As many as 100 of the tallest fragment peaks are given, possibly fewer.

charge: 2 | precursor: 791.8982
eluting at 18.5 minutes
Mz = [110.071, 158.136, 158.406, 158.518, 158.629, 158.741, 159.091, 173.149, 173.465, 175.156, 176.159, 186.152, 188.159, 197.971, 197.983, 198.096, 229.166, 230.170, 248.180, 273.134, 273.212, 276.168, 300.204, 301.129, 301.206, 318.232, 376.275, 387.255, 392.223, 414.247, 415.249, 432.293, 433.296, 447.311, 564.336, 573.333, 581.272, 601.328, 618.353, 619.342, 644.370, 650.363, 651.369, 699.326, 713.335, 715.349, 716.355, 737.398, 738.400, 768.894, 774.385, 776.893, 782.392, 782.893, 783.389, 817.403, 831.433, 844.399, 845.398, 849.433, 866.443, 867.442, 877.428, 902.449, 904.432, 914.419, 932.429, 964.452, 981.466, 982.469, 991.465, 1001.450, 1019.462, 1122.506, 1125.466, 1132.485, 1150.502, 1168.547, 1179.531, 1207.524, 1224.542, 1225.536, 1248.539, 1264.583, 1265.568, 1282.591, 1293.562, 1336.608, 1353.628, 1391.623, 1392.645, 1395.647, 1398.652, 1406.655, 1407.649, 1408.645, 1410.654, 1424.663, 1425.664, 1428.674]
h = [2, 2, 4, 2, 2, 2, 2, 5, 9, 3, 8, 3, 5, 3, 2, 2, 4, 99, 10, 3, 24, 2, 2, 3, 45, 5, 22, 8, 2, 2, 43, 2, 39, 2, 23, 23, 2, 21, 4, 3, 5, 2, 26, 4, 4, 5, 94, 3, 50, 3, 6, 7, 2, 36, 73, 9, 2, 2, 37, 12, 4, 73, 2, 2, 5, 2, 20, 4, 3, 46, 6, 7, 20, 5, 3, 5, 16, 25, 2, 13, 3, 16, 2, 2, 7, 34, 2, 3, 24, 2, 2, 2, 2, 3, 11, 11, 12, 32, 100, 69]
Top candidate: [TMT6plex]-ANWDESSMGK[TMT6plex]
P(correct): 0.99
Modifications: a TMT 6/10/11-plex tag on the N-terminus and a TMT 6/10/11-plex tag on K10
Chemical formula: C62[13C]8H109N15[15N]2O22S
Backbone bonds with an ion: 9 of 9
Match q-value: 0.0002
From protein: NAD-dependent epimerase/dehydratase domain-containing protein (CTHT_0053440, G0SDY4)
Protein's organism: Chaetomium thermophilum
Precursor neutral mass: 1581.782 Da
Stretches of unproven order: none
Annotated peaks:
  230.170 intact tag
  716.355 b4
  867.442 y6
  783.389 p-NH3++
  738.400 y5
  982.469 y7
  301.206 b1
  415.249 b2
  433.296 y2
  845.398 b5
  782.893 p-H2O++
  1282.591 y9
  651.369 y4
  1168.547 y8
  273.212 a1
  564.336 y3
  573.333 a3
  376.275 y1
  601.328 b3
  1019.462 b7
  932.429 b6
  1150.502 b8
  1207.524 b9
  849.433 y6-H2O
  817.403 a5
  387.255 a2
  1265.568 y9-NH3
  1001.450 b7-H2O
  991.465 a7
  1122.506 a8
  904.432 a6
  1132.485 b8-H2O
  699.326 b4-NH3
  964.452 y7-H2O
  273.134 internal NW-CO
  301.129 internal NW
  914.419 b6-H2O
  159.091 Imm-W
  1179.531 a9
  1264.583 y9-H2O

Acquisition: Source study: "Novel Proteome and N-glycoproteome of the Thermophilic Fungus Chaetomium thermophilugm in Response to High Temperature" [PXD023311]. Species sampled: Thermochaetoides thermophila. Sample details: strain: CGMCC 3.17990; material: mycelium; medium: CCM medium; time: 3 days growth; temperature: 30, 50 and 55 °C mixed in one TMT set; fraction: 14. Digestion enzyme: trypsin. The mass spectrometer used was Q Exactive Plus, with HCD as the fragmentation method.